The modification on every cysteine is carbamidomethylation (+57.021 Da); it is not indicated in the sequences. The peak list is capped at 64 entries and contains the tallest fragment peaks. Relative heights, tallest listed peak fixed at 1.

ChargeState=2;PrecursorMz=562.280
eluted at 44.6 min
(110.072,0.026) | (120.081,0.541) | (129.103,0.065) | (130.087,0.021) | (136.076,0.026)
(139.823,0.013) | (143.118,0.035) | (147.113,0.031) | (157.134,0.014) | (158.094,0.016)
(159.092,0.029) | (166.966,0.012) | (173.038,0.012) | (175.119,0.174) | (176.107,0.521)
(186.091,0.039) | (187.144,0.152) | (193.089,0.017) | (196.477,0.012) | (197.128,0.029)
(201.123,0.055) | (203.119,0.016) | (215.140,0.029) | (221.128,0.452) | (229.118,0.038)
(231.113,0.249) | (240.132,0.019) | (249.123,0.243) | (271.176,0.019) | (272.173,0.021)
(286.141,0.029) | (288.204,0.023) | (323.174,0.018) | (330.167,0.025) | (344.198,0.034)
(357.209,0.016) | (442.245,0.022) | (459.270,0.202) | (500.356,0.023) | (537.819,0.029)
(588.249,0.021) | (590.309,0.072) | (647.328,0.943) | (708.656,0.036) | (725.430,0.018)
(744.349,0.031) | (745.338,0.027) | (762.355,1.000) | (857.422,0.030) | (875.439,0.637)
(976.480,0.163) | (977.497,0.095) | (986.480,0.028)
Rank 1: FTIDGMGNLR
ID confidence: very high
Mods: none | Backbone bonds with an ion: 8 of 9 | Taxon: Homo sapiens | Measured neutral mass: 1122.545 Da
Fragment ions:
immonium F 120.081
y1-NH3 158.094
y1 175.119
internal-TI-CO 187.144
internal-TI-H2O 197.128
internal-ID-CO 201.123
internal-TI 215.140
a2 221.128
internal-ID 229.118
b2-H2O 231.113
b2 249.123
y2-NH3 271.176
internal-IDG 286.141
y2 288.204
internal-TID 330.167
b3-H2O 344.198
y4-NH3 442.245
y4 459.270
y5 590.309
y6 647.328
y7-H2O 744.349
y7-NH3 745.338
y7 762.355
y8-H2O 857.422
y8 875.439
y9 976.480

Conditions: Species sampled: Homo sapiens. Spectra were acquired by HCD fragmentation.